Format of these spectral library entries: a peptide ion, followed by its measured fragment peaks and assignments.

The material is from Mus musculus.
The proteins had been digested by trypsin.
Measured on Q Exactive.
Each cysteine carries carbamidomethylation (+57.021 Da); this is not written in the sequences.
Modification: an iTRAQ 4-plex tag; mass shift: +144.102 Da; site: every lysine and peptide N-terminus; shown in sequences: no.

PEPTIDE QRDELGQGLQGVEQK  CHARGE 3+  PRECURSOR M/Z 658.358
101.071	17	immonium Q
102.055	11	immonium E
110.071	14	?
145.108	30	tag ion
158.092	18	?
163.118	12	?
175.119	100	?
213.087	12	?
228.182	14	?
246.156	31	?
255.109	23	?
269.124	11	?
272.652	21	b3^2
274.152	17	?
281.071	14	?
291.215	88	y1
337.173	22	b4^2
353.181	13	?
371.167	35	?
401.264	15	y2-H2O
402.246	45	y2-NH3
403.227	15	?
419.273	29	y2
422.227	14	b6^2
430.739	20	?
472.257	30	?
475.300	23	?
486.255	50	b7^2
506.256	12	b8-NH3^2
514.766	90	b8^2
530.306	33	y3-H2O
544.295	20	b3
548.317	40	y3
550.788	34	?
557.310	20	y9-NH3^2
571.308	13	b9^2
583.247	50	?
596.176	17	?
619.305	17	?
635.336	13	b10^2
647.386	13	y4
673.338	15	b4
696.332	12	?
704.406	61	y5
711.324	11	?
732.389	56	?
802.442	19	?
815.440	39	y6-NH3
832.468	12	y6
843.446	25	b6
847.414	15	?
884.412	19	?
912.405	40	?
930.501	17	?
944.467	62	?
971.504	17	b7
1000.531	18	a8
1011.483	16	?
1028.525	52	b8
1043.586	26	?
1112.517	15	?
1113.627	26	?
1140.516	11	?
1172.627	33	?
ID confidence: almost certain, 98%

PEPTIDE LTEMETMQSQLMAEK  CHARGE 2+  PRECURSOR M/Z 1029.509
101.071	6	immonium Q
104.053	7	immonium M
110.071	16	?
136.076	9	?
138.055	7	?
145.108	76	tag ion
145.114	8	?
163.118	11	?
175.119	13	?
178.210	6	?
198.087	6	internal QS-H2O
216.097	13	internal QS
216.182	6	?
228.182	7	?
230.198	17	a1
231.098	9	internal TE
244.177	18	?
258.193	33	b1
260.106	8	internal MQ
273.168	7	?
291.214	100	y1
327.129	7	?
327.166	6	?
329.181	11	internal SQL
341.230	6	b2-H2O
344.127	7	internal TEM-H2O
344.156	8	internal QSQ
357.262	6	?
359.241	15	b2
361.153	6	internal TMQ
362.136	9	internal TEM
388.231	16	?
402.247	17	y2-H2O
404.299	6	?
414.282	6	?
416.262	6	?
420.257	33	y2
440.299	13	?
442.278	6	?
444.256	12	?
458.309	6	?
460.290	20	a3
470.274	12	b3-H2O
473.247	7	?
488.283	91	b3
491.296	52	y3
519.271	17	?
528.325	8	?
591.331	12	a4
619.324	30	b4
622.335	43	y4
632.354	6	?
735.420	20	y5
747.321	11	?
748.368	37	b5
831.404	32	b6-H2O
846.451	7	y6-NH3
849.414	23	b6
950.508	11	y7
1061.543	6	y8-NH3
1210.604	6	?
1294.752	8	?
1365.789	11	?
1601.764	10	?
ID confidence: almost certain, 99%

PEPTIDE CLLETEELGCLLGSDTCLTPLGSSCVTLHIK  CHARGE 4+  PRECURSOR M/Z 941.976
102.055	8	immonium E
110.071	5	immonium H
120.081	8	?
133.043	19	immonium C(cam)
136.076	6	?
145.109	7	tag ion
171.113	7	internal LG
183.149	16	internal PL-CO
211.144	7	internal PL
215.139	8	internal LT
218.059	9	internal GC
240.134	12	?
246.127	15	internal CL-CO
259.092	6	internal EE
262.085	9	internal TC
274.122	11	internal CL
291.215	42	y1
305.140	16	b1
331.143	9	internal LGC
357.159	6	internal TCL-H2O
359.101	5	?
361.134	6	internal GSDT
375.170	13	internal TCL
404.299	34	y2
418.224	23	b2
436.718	10	?
503.156	6	?
503.314	7	a3
510.245	7	?
510.284	13	?
531.308	38	b3
541.358	47	y3
566.787	7	?
623.366	8	?
654.443	14	y4
660.351	55	b4
679.885	5	y11^2
728.410	27	y12^2
743.389	18	b5-H2O
755.490	22	y5
761.399	21	b5
778.934	7	y13^2
842.383	5	?
854.561	7	y6
872.429	12	b6-H2O
890.442	43	b6
955.465	6	?
991.489	6	a7
1001.474	9	b7-H2O
1014.591	8	y7
1018.481	7	?
1019.483	100	b7
1052.519	13	?
1101.624	10	y8
1132.569	19	b8
1165.603	8	?
1188.654	9	y9
1189.581	14	b9
1245.675	24	y10
1258.612	17	?
1349.616	7	b10
1358.760	7	y11
1455.812	42	y12
1556.858	8	y13
ID confidence: almost certain, 99%

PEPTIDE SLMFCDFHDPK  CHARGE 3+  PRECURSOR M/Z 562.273
110.071	27	immonium H
120.081	18	immonium F
133.043	5	immonium C(cam)
136.076	16	?
145.108	13	tag ion
158.092	3	?
159.091	2	?
173.128	4	?
175.119	13	?
183.149	3	?
188.151	3	?
201.123	4	?
216.145	4	?
228.183	4	?
232.141	6	b1
246.156	2	?
253.093	10	internal HD
257.139	3	internal FH-CO
276.064	3	internal CD
285.135	7	internal FH
291.214	35	y1
301.199	3	?
320.680	9	y4^2
345.225	12	b2
348.235	3	?
370.257	4	y2-H2O
386.265	4	?
388.267	100	y2
400.161	4	internal DFH
404.300	5	?
406.261	2	?
423.133	3	internal FCD
435.268	2	?
442.279	3	?
448.271	6	a3
454.278	2	?
458.275	4	?
460.290	3	?
476.266	18	b3
502.770	4	?
503.294	2	y3
558.812	3	?
559.314	6	?
573.301	2	?
595.340	4	a4
604.304	2	?
623.335	8	b4
629.373	8	?
640.367	4	?
657.376	3	?
666.339	6	?
692.361	3	?
729.335	3	?
765.373	3	?
783.364	3	b5
793.384	6	?
795.381	6	?
807.402	3	?
822.288	3	?
898.392	23	b6
908.466	6	?
979.501	20	?
993.500	3	?
1045.461	4	b7
ID confidence: almost certain, 99%